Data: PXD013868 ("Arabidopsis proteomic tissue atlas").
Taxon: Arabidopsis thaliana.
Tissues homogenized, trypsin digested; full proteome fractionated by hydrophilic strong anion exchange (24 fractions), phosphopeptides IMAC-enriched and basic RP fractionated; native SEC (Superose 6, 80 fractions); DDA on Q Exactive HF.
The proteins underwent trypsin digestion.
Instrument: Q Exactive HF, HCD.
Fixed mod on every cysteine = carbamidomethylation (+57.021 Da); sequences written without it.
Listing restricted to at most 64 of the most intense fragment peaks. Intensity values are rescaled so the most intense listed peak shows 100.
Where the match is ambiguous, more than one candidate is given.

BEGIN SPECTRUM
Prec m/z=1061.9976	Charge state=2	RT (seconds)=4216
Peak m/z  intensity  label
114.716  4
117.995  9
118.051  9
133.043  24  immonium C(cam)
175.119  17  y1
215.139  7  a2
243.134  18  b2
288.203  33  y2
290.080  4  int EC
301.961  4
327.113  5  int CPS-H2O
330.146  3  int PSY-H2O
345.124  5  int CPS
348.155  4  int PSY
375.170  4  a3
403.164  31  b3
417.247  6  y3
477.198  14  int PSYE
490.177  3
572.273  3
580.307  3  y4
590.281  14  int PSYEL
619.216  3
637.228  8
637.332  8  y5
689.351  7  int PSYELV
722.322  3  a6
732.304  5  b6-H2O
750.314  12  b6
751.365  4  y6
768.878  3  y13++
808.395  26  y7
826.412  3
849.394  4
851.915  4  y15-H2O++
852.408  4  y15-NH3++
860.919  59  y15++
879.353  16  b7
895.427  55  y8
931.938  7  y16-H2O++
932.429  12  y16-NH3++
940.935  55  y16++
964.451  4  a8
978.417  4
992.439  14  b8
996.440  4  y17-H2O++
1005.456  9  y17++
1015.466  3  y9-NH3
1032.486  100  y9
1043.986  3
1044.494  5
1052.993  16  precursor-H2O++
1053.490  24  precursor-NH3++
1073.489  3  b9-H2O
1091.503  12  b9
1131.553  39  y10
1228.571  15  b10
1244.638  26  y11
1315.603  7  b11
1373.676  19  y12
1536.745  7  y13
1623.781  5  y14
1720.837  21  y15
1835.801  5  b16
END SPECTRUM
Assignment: IECPSYELVHSGNGYEIR (99%)
Formula: C92H139N25O31S | Calculated monoisotopic mass: 2121.9790 Da | Explained intensity: 93%